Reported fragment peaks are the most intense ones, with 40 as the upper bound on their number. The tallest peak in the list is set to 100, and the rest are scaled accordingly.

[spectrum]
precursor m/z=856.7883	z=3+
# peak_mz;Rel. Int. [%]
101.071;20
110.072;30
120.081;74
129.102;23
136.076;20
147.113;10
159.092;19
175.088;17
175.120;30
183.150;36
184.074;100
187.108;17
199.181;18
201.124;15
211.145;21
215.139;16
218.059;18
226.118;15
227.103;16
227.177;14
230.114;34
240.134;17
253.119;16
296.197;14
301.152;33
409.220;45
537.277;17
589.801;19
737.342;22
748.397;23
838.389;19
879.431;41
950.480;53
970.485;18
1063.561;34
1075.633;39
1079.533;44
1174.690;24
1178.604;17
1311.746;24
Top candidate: DVMQNHLLQVLTLLAMERPISF
Confidence: 0.90
PTMs: none
Chemical formula: C115H190N30O32S2
Monoisotopic mass: 2567.3604 Da
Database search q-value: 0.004
From protein: Glucose-6-phosphate 1-dehydrogenase (NCU09111, Q7RV86)
Protein positions: 244-265
Organism: Neurospora crassa
Cleavage: one end was not made by the enzyme
Order not shown by the fragments: D1-L7, L8-Q9, L11-L13, E17-I20, S21-F22
Peak labels:
* 101.071 = immonium Q
* 110.072 = immonium H
* 120.081 = immonium F
* 187.108 = a2
* 253.119 = y2
* 589.801 = b10²⁺
* 748.397 = y6
* 838.389 = b7
* 879.431 = y7
* 950.480 = y8
* 1063.561 = y9
* 1079.533 = b9
* 1178.604 = b10

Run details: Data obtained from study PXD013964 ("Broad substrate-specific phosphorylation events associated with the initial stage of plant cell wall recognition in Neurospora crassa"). The sample material stems from Neurospora crassa. Mycelia lysed, reduced, alkylated, trypsin digested, C18 desalted; 200 µg peptides enriched for phosphopeptides by Fe3+-NTA IMAC; label-free LC-MS/MS on Q Exactive (HF) for global and phospho-proteome. Sample conditions: strain: FGSC 2489; genotype: wild type; medium: Vogel's salts, pre-grown on 2% sucrose; treatment: cellobiose; dose: 0.5%; time: 2 minute. Digestion: trypsin.